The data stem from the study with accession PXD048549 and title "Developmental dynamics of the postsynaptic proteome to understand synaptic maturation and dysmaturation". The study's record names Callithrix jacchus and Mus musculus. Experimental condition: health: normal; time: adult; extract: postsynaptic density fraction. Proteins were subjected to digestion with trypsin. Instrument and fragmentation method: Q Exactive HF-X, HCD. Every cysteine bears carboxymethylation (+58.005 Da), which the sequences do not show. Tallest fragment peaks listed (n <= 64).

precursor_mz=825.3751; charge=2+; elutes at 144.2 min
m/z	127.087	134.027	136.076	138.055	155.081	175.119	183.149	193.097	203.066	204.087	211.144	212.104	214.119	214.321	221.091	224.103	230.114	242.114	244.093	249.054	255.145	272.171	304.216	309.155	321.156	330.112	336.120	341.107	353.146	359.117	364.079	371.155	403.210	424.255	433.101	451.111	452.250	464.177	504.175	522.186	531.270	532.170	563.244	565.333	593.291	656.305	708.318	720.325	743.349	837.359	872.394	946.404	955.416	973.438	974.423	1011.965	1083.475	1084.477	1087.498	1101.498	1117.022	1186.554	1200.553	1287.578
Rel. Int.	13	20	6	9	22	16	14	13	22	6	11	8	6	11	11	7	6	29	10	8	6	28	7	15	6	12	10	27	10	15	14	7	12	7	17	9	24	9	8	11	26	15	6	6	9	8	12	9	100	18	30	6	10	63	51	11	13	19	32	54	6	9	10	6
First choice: GYDQVLHEDETTSR 99%
Formula: C68H104N20O28
Intensity explained: 20%
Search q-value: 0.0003
Protein match: Guanine nucleotide-binding protein G(o) subunit alpha (GNAO1, U3FYF4)
Species: Callithrix jacchus
Measured neutral mass: 1648.736 Da
Peptide ends: one end was not made by the enzyme
Residues whose order the peaks leave open: G1-Y2, E10-S13
Peak identities: 175.119 is y1 +R; 593.291 is y5; 708.318 is y6 +D; 837.359 is y7 +E; 974.423 is y8 +H; 1087.498 is y9 +L; 1186.554 is y10 +V; 221.091 is b2 +GY; 336.120 is b3 +D; 464.177 is b4 +Q; 563.244 is b5 +V; 193.097 is a2; 136.076 is Y immonium